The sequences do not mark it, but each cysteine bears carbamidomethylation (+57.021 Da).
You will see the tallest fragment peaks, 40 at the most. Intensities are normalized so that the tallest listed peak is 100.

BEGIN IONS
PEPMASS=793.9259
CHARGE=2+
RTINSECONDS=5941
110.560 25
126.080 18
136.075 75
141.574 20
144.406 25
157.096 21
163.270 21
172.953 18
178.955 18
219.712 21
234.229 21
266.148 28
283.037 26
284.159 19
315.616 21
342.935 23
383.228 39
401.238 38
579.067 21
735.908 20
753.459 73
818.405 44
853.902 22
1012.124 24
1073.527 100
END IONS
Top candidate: LTSVLPSAPDMSQLK
Estimated probability: 0.60
Peaks accounted for: {"284.159": "b3-H2O", "383.228": "b4-H2O", "401.238": "b4", "818.405": "y7", "1073.527": "y10"}

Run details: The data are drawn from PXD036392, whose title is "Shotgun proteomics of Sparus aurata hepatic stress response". The sample was taken from Sparus aurata. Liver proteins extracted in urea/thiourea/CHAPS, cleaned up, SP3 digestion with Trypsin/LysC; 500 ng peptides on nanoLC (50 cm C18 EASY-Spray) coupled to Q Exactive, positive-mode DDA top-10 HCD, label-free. Conditions of this sample: material: liver; trial: overcrowding; time: 54 days. Cleaved with trypsin. Instrument = Q Exactive.